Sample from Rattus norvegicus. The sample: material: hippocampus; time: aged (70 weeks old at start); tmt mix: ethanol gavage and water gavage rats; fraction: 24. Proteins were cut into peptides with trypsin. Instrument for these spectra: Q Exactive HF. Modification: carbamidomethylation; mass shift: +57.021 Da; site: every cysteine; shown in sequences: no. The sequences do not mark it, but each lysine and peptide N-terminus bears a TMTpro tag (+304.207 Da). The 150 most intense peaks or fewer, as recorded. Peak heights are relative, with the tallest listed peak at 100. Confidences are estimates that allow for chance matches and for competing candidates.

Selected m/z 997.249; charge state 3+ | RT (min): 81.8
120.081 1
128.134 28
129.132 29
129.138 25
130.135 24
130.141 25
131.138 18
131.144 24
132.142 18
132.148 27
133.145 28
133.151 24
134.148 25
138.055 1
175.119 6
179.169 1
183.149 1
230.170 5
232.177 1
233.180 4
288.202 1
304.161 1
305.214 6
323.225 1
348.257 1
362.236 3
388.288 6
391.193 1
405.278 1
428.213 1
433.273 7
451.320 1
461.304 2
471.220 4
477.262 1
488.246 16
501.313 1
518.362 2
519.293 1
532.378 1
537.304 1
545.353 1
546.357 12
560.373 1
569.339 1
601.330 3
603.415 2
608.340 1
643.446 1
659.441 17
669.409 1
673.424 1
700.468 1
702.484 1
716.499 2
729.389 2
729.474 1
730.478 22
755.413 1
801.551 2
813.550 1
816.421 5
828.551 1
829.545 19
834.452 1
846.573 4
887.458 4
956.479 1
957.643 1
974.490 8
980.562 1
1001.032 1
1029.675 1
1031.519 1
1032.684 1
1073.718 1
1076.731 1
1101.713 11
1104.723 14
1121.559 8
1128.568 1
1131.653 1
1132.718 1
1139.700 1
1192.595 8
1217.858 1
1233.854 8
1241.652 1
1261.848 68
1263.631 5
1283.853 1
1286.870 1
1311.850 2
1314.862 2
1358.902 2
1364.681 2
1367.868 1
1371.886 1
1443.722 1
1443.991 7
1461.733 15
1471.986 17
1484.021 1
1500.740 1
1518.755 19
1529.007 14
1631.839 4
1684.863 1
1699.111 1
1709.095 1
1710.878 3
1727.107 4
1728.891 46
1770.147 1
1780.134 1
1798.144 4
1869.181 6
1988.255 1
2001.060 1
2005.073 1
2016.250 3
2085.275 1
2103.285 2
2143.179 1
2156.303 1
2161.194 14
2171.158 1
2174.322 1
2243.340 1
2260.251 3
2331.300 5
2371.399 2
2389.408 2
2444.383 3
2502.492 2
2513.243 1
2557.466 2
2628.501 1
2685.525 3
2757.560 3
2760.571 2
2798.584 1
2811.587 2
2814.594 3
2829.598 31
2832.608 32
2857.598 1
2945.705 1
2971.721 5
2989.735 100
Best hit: GALLAVKPLGPTAAFSASQIPSER
Match probability: 99%
Molecular formula: C123[13C]14H227N31[15N]4O38 | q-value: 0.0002 | Observed mass: 2988.725 Da
Peak annotations: precursor (2989.735); b7 (1261.848); y17 (1728.891); reporter ion (129.132); reporter ion (133.145); reporter ion (128.134); reporter ion (132.148); reporter ion (129.138); reporter ion (130.141); reporter ion (134.148); reporter ion (130.135); reporter ion (131.144); reporter ion (133.151); b5 (730.478); y15 (1518.755); b6 (829.545); reporter ion (131.138); reporter ion (132.142); b4 (659.441); b9 (1471.986); y4 (488.246); y14 (1461.733); y18 (2161.194); b10 (1529.007); b3 (546.357); y10 (1121.559); y11 (1192.595); y9 (974.490); a7 (1233.854); b2 (433.273); a9 (1443.991); cleaved tag (305.214); y1 (175.119); b14 (1869.181); y20 (2331.300); y12 (1263.631); y7 (816.421); y4-NH3 (471.220); b13 (1798.144); y8 (887.458); b12 (1727.107); y16 (1631.839); y19 (2260.251); b1 (362.236); b15 (2016.250); y17-H2O (1710.878); y5 (601.330); y21 (2444.383); internal-AVK (603.415); b19 (2389.408); b8 (1358.902); y13 (1364.681); b20 (2502.492); y6 (729.389); a3 (518.362); internal-LAVK (716.499); b19-H2O (2371.399); b16 (2103.285); y22 (2557.466); a6 (801.551); internal-VK (532.378); a2 (405.278); b13-H2O (1780.134); y15-H2O (1500.740); internal-KPL (643.446); b17 (2174.322); a13 (1770.147); b17-H2O (2156.303); internal-AVKP (700.468); a12 (1699.111); y18-H2O (2143.179); y14-H2O (1443.722); a5 (702.484); a15 (1988.255); y23 (2628.501); b23-NH3 (2798.584); y3 (391.193); b16-H2O (2085.275); b12-H2O (1709.095); internal-PLGPTA (537.304); b18-H2O (2243.340); y9-H2O (956.479); y2 (304.161); imm F (120.081)